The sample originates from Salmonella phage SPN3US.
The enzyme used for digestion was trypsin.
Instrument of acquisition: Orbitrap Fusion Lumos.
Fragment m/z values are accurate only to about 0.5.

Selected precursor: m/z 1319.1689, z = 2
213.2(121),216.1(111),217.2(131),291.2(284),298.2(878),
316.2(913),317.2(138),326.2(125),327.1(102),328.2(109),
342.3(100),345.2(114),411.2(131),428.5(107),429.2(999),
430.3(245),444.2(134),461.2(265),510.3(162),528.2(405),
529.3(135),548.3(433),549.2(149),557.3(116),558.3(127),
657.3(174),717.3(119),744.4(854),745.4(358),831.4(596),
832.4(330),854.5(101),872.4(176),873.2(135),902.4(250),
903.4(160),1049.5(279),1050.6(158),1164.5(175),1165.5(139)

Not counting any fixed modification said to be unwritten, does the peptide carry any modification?
No, none.

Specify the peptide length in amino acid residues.
It has 25 residues.

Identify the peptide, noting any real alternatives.
DTVLVENTPIDYLDFASPVSGLGSK (prob. 99%)

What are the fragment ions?
- y3 +GSK, 291.2
- y5 +GL, 461.2
- y6 +S, 548.3
- y8 +PV, 744.4
- y9 +S, 831.4
- y10 +A, 902.4
- y11 +F, 1049.5
- y12 +D, 1164.5
- b3 +DTV, 316.2
- b4 +L, 429.2
- b5 +V, 528.2
- b6 +E, 657.3
- b8 +NT, 872.4
- y2-H2O, 216.1
- y5-NH3, 444.2
- b3-H2O, 298.2
- b4-H2O, 411.2
- b5-H2O, 510.3
- b8-H2O, 854.5
- b2 or y2-NH3, 217.2
- b4 iso1, 430.3
- b5 iso1, 529.3
- y6 iso1, 549.2
- y8 iso1, 745.4
- y9 iso1, 832.4
- y10 iso1, 903.4
- y11 iso1, 1050.6
- y12 iso1, 1165.5

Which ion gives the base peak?
m/z 429.2 is assigned as b4, that is, the first 4 residues (DTVL), charge 1+.

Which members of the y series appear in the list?
y3, y5, y6, y8, y9, y10, y11 and y12.

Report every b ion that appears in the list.
b3, b4, b5, b6 and b8.